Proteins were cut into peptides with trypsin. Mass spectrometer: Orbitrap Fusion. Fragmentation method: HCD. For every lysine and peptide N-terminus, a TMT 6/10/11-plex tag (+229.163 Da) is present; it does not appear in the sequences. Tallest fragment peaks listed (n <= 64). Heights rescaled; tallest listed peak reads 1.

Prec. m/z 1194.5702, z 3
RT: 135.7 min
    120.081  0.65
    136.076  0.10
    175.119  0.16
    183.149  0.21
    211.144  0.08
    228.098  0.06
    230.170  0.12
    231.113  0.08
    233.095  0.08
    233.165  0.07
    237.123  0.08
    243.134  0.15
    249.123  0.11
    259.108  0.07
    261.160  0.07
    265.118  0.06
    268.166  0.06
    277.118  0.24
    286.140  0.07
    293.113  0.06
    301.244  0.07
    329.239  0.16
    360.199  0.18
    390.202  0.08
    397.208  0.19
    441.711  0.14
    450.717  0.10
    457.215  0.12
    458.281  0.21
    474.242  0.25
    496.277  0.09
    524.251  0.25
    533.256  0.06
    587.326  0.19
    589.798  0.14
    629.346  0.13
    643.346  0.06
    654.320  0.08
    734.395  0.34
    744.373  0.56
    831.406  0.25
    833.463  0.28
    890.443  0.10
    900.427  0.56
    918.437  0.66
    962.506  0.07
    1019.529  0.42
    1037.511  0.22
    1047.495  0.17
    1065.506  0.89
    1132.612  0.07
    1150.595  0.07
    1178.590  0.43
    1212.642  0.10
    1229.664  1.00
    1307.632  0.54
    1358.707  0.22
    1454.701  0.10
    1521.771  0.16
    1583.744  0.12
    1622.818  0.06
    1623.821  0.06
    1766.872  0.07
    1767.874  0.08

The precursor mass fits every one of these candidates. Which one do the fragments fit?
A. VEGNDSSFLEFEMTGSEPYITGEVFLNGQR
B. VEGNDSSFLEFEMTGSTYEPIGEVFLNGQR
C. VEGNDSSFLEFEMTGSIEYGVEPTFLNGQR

B, that is, VEGNDSSFLEFEMTGSTYEPIGEVFLNGQR. Matched ions (b and y): 21 for A, 25 for B and 18 for C.

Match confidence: 0.99
Marked peaks: {"y1": 175.119, "y3": 360.199, "y4": 474.242, "y5": 587.326, "y6": 734.395, "y7": 833.463, "y8": 962.506, "y9": 1019.529, "y10": 1132.612, "y11": 1229.664, "y12": 1358.707, "y13": 1521.771, "y14": 1622.818, "y16": 1766.872, "b1": 329.239, "b2": 458.281, "b4": 629.346, "b5": 744.373, "b6": 831.406, "b7": 918.437, "b8": 1065.506, "b9": 1178.590, "b10": 1307.632, "b11": 1454.701, "b12": 1583.744, "y4-17": 457.215, "y11-17": 1212.642, "b7-18": 900.427, "b8-18": 1047.495, "a1": 301.244, "a7": 890.443, "a8": 1037.511, "a9": 1150.595, "PI-28 internal": 183.149, "PI internal": 211.144, "MT internal": 233.095, "FL-28 internal": 233.165, "TY-28 internal": 237.123, "LE internal": 243.134, "EF-28 internal": 249.123, "EF-18 internal": 259.108, "FL internal": 261.160, "TY internal": 265.118, "PIG internal": 268.166, "EF internal": 277.118, "GEV internal": 286.140, "YE internal": 293.113, "FLE internal": 390.202, "EPIG internal": 397.208, "PIGEV internal": 496.277, "PIGEVF internal": 643.346, "immonium F": 120.081, "immonium Y": 136.076, "whole tag": 230.170, "y14 isotope": 1623.821, "y16 isotope": 1767.874}